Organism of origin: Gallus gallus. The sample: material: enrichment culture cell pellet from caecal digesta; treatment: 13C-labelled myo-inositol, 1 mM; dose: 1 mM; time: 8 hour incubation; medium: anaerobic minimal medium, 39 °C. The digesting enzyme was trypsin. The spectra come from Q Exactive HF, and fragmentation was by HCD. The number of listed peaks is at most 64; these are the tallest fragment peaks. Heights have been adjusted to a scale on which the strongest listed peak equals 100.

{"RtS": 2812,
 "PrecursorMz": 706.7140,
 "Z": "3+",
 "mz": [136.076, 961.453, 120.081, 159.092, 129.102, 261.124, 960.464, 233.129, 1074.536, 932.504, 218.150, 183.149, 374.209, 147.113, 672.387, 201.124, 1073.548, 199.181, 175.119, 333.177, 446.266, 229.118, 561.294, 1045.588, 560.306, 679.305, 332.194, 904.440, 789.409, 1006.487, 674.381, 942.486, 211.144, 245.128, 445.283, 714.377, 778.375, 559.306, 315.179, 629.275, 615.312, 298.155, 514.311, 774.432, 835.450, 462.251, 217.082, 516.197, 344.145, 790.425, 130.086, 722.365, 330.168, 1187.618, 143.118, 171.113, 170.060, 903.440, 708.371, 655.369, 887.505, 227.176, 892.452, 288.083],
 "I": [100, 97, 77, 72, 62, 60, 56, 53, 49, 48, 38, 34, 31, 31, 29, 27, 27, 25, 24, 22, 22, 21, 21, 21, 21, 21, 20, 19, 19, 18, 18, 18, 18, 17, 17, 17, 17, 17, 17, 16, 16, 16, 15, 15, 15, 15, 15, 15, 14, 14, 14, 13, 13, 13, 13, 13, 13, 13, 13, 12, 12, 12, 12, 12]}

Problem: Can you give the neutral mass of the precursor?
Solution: Neutral mass = 3 × (m/z − 1.00728) = 2117.120 Da.

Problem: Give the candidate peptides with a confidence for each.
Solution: WKFPIPYILGDDLDLNAK [99%]

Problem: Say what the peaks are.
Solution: 120.081 imm(F), 129.102 y1-18, 130.086 y1-17, 136.076 imm(Y), 143.118 int LG-28, 147.113 y1, 159.092 imm(W), 171.113 int LG, 183.149 int PI-28, 199.181 int IL-28, 201.124 y2-17, 211.144 int PI, 218.150 y2, 227.176 int IL, 229.118 int DL, 233.129 int PY-28, 245.128 int FP, 261.124 int PY, 288.083 int GDD, 298.155 b2-17, 315.179 b2, 332.194 y3, 344.145 int DDL, 374.209 int IPY, 462.251 b3, 559.306 b4, 560.306 y5, 672.387 b5, 714.377 b12-18^2, 903.440 y8, 932.504 b7, 942.486 b16-17^2, 960.464 y9, 1045.588 b8, 1073.548 y10

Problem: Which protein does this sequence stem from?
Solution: Meprin A subunit (MEP1A, A0A8V0XT72), residues 82 to 99.

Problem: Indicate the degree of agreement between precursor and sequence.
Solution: The theoretical value, m/z 706.7139, yields a relative error of +0.2 ppm.